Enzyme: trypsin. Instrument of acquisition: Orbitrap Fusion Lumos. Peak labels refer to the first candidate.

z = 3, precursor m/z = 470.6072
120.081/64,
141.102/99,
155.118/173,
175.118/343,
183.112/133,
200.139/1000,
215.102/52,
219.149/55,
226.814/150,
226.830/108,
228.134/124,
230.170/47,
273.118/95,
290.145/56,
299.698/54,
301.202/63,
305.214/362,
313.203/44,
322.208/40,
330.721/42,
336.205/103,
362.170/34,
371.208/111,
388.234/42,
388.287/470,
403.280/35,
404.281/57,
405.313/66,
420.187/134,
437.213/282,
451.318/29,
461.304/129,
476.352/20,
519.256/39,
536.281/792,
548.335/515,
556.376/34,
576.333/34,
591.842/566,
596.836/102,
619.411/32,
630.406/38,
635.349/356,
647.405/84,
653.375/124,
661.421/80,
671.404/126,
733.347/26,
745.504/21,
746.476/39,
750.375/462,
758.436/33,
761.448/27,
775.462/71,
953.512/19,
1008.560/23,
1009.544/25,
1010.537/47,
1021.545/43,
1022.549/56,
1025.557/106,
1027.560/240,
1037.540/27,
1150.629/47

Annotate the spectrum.
175.118 y1 +R | 290.145 y2 +D | 437.213 y3 +F | 536.281 y4 +V | 635.349 y5 +V | 750.375 y6 +D | 591.842 y7++ +K[TMTpro] | 228.134 b2 +NI | 330.721 b3++ +K[TMTpro] | 775.462 b4 +D | 388.234 b4++ | 273.118 y2-NH3 | 420.187 y3-NH3 | 519.256 y4-NH3 | 733.347 y6-NH3 | 322.208 b3-NH3++ | 758.436 b4-NH3 | 200.139 a2 | 215.102 int. DV | 362.170 int. VFD | 548.335 int. K[TMTpro]D | 647.405 int. K[TMTpro]DV | 661.421 int. IK[TMTpro]D | 746.476 int. K[TMTpro]DVV | 120.081 immonium F | 305.214 cleaved tag

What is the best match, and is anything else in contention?
NIK[TMTpro]DVVFDR 99%

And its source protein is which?
Large ribosomal subunit protein uL18 (rplR, Q6MJ28), residues 90 to 98.

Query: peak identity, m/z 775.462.
The peak at m/z 775.462 belongs to b4, i.e. the first 4 residues (NIKD), charge 1+.

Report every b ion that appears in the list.
b2, b3 and b4.